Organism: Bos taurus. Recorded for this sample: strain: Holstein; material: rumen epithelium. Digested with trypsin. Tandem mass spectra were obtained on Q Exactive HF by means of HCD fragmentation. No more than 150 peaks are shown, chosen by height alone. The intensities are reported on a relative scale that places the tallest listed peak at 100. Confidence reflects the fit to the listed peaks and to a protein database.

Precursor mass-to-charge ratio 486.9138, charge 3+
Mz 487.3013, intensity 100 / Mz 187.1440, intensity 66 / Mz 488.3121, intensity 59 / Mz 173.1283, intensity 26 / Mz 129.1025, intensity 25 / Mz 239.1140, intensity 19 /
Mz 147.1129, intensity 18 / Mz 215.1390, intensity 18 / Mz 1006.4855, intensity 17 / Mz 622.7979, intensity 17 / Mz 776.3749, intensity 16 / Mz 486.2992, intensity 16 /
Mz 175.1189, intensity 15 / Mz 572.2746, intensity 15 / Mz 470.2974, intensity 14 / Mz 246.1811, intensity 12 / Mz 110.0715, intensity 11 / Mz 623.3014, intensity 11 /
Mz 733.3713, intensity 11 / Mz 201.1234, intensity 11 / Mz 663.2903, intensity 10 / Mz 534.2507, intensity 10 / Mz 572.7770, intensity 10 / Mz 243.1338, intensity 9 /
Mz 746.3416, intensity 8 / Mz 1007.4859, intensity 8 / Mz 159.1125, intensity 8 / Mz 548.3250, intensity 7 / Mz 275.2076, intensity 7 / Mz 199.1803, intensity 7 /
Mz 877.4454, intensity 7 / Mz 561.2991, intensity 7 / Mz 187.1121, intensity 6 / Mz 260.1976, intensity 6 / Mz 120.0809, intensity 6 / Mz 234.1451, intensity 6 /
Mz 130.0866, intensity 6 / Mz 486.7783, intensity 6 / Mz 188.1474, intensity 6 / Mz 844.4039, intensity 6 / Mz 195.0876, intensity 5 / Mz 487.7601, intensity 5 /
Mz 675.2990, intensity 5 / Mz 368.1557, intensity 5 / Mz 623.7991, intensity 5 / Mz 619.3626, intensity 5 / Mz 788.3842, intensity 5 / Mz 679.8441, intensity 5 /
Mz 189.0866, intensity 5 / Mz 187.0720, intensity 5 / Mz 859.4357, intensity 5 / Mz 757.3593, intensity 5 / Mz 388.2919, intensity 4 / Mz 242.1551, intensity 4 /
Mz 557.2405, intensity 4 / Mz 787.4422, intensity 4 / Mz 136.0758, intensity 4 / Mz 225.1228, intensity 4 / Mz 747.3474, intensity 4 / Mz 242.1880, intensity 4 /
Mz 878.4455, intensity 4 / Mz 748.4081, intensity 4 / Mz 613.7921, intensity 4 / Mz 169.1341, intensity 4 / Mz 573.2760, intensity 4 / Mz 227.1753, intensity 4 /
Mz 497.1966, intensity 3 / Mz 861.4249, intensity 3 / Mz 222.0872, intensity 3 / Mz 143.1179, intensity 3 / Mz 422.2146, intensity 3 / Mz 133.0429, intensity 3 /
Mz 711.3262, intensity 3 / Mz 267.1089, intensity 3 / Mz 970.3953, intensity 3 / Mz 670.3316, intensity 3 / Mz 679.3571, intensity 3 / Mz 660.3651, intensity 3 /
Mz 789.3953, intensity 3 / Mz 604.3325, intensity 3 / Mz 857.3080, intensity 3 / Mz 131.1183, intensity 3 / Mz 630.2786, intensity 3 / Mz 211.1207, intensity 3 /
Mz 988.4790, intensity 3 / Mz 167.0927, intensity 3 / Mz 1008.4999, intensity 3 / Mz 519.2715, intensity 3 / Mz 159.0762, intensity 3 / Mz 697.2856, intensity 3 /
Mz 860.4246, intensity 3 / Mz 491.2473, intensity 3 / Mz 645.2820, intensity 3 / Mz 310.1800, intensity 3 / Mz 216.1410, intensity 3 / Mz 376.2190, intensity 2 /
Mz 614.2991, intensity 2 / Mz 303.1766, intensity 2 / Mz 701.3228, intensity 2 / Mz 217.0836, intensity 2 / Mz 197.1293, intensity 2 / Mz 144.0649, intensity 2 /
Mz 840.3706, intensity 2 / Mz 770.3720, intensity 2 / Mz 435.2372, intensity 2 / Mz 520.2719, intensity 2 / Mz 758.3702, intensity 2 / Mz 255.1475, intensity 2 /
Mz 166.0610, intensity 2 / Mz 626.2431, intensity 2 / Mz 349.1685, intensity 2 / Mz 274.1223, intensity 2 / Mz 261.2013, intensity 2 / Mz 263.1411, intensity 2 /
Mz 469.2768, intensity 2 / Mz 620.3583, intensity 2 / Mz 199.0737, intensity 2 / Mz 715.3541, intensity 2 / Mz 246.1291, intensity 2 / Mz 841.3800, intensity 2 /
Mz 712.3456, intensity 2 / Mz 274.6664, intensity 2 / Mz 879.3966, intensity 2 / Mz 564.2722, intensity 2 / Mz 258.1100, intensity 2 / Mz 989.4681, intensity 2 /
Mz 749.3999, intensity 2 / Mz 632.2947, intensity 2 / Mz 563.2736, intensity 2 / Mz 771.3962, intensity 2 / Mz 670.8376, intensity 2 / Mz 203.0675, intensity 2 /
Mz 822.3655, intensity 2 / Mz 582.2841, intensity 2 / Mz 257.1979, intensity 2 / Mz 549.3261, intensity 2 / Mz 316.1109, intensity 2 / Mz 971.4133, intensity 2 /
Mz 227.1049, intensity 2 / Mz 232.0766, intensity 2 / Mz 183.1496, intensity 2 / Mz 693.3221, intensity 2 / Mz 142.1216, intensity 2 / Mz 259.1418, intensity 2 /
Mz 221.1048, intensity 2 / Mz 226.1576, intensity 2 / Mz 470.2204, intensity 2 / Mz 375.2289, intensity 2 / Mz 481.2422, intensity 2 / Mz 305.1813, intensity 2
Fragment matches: y1 147.1129; y2 275.2076; y3 388.2919; y4 548.3250; y4^2+ 274.6664; y5 619.3626; y5^2+ 310.1800; y6 748.4081; y7 877.4454; y8 1006.4855; y9^2+ 572.2746; y10^2+ 622.7979; b2 215.1390; b5 582.2841; b6 711.3262; b7 840.3706; y1-H2O 129.1025; y1-NH3 130.0866; y2-H2O 257.1979; y7-H2O 859.4357; y7-NH3 860.4246; y8-H2O 988.4790; y8-NH3 989.4681; y9-H2O^2+ 563.2736; y10-H2O^2+ 613.7921; y11-H2O^2+ 670.3316; b2-H2O 197.1293; b4-H2O 435.2372; b5-H2O 564.2722; b6-H2O 693.3221; b7-H2O 822.3655; a2 187.1440; prec-NH3^3+ 481.2422; int THE 368.1557; int THEE 497.1966; imm. H 110.0715; imm. C(cam) 133.0429; a2 isotope 188.1474; b2 isotope 216.1410; y4 isotope 549.3261; y9^2+ isotope 572.7770; y9^2+ 2nd isotope 573.2760; y10-H2O^2+ isotope 614.2991; y10^2+ isotope 623.3014; y10^2+ 2nd isotope 623.7991; y11-H2O^2+ isotope 670.8376; b7 isotope 841.3800; y7 isotope 878.4455; y8 isotope 1007.4859
Candidate: TLTHEEEAC[Carbamidomethyl]LKK
ID confidence: high
Theoretical neutral mass: 1457.7184 Da | Bond coverage: 10 of 11 | Specificity: one end was not made by the enzyme | Order not shown by the fragments: T1-L2